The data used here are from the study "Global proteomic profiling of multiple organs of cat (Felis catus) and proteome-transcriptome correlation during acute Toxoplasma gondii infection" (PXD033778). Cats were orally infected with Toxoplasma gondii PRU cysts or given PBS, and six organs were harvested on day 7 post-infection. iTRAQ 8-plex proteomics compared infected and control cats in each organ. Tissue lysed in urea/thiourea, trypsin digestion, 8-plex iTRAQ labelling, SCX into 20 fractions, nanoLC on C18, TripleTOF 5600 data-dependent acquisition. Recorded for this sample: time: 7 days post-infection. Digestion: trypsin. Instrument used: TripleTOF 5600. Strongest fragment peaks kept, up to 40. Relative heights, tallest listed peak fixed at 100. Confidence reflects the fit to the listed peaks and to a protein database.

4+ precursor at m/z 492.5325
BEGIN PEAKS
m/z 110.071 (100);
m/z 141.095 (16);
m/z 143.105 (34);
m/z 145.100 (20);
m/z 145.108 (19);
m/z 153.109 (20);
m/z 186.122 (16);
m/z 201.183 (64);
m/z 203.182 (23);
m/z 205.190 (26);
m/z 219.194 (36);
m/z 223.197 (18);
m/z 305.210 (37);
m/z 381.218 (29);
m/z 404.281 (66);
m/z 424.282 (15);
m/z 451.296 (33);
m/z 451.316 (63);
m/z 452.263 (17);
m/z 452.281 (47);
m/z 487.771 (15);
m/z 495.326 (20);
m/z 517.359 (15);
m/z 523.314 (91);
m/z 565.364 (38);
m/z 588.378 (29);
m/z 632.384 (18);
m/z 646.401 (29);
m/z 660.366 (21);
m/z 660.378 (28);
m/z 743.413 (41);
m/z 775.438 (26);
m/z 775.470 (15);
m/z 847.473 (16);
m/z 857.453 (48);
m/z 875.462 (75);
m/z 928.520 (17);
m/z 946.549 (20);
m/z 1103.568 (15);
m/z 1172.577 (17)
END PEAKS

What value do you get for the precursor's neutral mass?
1966.101 Da, the result of (m/z minus 1.00728) times 4.

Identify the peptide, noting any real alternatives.
(+304.21)-FAHTNVESLVNK(+304.21), probability 99%

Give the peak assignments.
Imm-H 110.071
tag ion 305.210
b4++ 381.218
a1 424.282
y1 451.316
b1 452.281
b6++ 487.771
a2 495.326
b2 523.314
y2 565.364
a3 632.384
b3 660.378
b4-H2O 743.413
a5 847.473
b5-H2O 857.453
b5 875.462
b7 1103.568

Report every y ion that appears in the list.
y1 and y2.

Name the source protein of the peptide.
Protein disulfide-isomerase (PDIA3, A0ABI8ACP4), residues 184 to 195.

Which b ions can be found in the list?
b1, b2, b3, b4, b5, b6 and b7.

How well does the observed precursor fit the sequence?
With a calculated m/z of 492.5347, the error comes to -4.5 ppm.